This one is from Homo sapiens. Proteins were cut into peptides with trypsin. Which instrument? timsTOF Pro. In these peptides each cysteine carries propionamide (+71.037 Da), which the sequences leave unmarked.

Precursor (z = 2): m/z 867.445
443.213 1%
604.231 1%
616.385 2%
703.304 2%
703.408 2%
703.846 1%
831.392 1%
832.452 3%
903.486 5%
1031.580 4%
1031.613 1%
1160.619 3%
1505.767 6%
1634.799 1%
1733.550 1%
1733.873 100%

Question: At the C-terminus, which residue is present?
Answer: R = arginine.

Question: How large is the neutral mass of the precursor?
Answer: 1732.875 Da, which is the difference m/z − 1.00728 multiplied by 2.

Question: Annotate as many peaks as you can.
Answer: 616.385 y(5) | 703.408 y(6) +S | 832.452 y(7) +E | 903.486 y(8) +A | 1031.580 y(9) +K | 1160.619 y(10) +E | 703.846 y(12)^2 +DM | 1505.767 y(13) +V | 1634.799 y(14) +E | 443.213 b(4) | 703.304 b(6) +ME | 831.392 b(7) +K | 1733.873 p

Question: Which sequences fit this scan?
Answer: VEVDMEKAESLQVTR - firm, 99%

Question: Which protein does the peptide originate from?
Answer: Vesicle-fusing ATPase (NSF, P46459), residues 463 to 477.

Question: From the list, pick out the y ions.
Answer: y5, y6, y7, y8, y9, y10, y12, y13 and y14.

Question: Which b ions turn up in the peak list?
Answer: b4, b6 and b7.

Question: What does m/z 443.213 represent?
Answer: m/z 443.213 is due to b(4), that is, the first 4 residues (VEVD), charge 1+.